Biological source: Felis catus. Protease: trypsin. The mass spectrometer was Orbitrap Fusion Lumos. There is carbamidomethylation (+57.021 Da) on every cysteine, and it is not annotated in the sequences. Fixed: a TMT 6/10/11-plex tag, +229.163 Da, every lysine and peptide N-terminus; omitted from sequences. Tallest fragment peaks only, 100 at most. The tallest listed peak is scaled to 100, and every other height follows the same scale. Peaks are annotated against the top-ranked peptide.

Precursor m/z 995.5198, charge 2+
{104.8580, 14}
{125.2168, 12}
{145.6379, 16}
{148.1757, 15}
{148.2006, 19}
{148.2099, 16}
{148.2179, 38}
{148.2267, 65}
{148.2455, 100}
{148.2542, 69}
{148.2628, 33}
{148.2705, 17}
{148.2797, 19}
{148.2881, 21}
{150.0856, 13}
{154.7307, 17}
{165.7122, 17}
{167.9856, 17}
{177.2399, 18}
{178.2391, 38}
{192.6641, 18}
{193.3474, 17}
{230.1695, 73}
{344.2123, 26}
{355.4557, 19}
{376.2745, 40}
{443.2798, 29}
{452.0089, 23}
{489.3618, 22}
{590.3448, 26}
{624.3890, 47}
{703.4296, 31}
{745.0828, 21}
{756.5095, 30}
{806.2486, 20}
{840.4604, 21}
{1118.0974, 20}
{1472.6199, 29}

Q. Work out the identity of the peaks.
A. y1 +K (376.2745), y3 +FT (624.3890), y5 +TD (840.4604), b1 +N (344.2123), b2 +V (443.2798), b3 +F (590.3448), b4 +I (703.4296), intact tag (230.1695)

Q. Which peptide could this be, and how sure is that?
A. NVFIECTGTDFTK (confident, 99%)

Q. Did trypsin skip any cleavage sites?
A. No, none.

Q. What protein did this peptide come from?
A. Phenylalanine--tRNA ligase beta subunit (FARSB, A0ABI7ZA70), residues 250 to 262.